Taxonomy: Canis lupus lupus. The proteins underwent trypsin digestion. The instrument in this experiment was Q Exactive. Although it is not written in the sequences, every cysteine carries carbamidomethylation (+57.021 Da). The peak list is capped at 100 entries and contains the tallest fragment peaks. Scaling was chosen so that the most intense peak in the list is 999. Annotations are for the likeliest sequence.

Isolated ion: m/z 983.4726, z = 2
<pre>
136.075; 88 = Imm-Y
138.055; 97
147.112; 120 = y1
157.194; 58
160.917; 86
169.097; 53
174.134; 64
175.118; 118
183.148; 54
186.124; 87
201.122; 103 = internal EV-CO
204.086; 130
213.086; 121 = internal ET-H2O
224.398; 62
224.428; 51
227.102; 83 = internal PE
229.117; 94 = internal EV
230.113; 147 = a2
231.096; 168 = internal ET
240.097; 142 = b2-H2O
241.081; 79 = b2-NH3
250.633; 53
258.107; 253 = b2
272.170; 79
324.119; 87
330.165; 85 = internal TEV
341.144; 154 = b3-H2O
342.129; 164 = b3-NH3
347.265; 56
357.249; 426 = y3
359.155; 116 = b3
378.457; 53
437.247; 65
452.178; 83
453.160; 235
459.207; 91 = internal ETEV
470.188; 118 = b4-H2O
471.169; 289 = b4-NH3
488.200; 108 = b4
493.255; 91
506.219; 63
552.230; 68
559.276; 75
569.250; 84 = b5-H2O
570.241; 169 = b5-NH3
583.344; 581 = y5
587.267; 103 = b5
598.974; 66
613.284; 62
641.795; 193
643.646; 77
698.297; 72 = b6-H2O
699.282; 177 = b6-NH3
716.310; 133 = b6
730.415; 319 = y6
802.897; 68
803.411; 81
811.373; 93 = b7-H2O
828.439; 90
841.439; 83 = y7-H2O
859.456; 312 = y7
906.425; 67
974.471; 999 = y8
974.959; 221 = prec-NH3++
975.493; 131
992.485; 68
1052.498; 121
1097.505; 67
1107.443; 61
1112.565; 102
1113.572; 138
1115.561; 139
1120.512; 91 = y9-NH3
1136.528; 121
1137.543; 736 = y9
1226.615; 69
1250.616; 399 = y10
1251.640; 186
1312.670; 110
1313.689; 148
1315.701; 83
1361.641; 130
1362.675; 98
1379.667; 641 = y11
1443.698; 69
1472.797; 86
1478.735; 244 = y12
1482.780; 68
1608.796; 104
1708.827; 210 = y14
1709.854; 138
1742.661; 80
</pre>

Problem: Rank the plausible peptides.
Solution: QETEVELYN(+0.98)EFPEPIK
Probability correct: 0.99

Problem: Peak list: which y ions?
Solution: y1, y3, y5, y6, y7, y8, y9, y10, y11, y12 and y14.